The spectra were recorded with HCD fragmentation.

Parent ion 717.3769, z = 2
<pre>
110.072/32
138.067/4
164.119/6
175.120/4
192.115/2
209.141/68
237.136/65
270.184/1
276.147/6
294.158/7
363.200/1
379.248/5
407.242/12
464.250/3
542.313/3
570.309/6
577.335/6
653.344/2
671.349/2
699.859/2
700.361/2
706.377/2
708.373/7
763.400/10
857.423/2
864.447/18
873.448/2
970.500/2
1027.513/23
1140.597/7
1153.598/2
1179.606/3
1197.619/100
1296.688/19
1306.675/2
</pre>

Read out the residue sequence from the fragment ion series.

The neutral mass calculated from the precursor m/z 717.3769 and charge 2+ is 1432.739 Da.

y series from the C-terminal end, starting value H2O + H+ (19.018):
y1 175.120: +156.102 = R
y 464.250: +289.130 = unidentified residues
y 577.335: +113.085 = L/I
y 706.377: +129.042 = E
y 763.400: +57.023 = G
y 864.447: +101.047 = T
y 1027.513: +163.066 = Y
y 1140.597: +113.084 = L/I
y 1197.619: +57.022 = G
y 1296.688: +99.069 = V
Last y -> MH+ (whole peptide): 137.06 = H

The b series is read from the N-terminus and starts from a proton (1.007):
b2 237.136: +236.129 = perhaps H + V (order unknown)
b3 294.158: +57.022 = G
b4 407.242: +113.084 = L/I
b5 570.309: +163.067 = Y
b6 671.349: +101.040 = T
b 857.423: +186.074 = perhaps W, or A + D, or E + G (order unknown)
b 970.500: +113.077 = L/I

Partial sequence: HVGLYTGEL[289.130 Da]R. Mass does not tell L from I, so L stands for either.

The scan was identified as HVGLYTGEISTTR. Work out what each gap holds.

289.130 Da is STT, whose residues add up to 289.127.
Whole peptide: calculated 1432.731 Da, measured 1432.739.

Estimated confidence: 0.99
Peak assignments: {"imm(H)": 110.072, "y1": 175.120, "a2": 209.141, "b2": 237.136, "internal VGL": 270.184, "b3-H2O": 276.147, "b3": 294.158, "a4": 379.248, "b4": 407.242, "y4": 464.250, "a5": 542.313, "b5": 570.309, "y5": 577.335, "b6-H2O": 653.344, "b6": 671.349, "y6": 706.377, "p-H2O++": 708.373, "y7": 763.400, "b8": 857.423, "y8": 864.447, "b9": 970.500, "y9": 1027.513, "y10": 1140.597, "y11-H2O": 1179.606, "y11": 1197.619, "y12": 1296.688}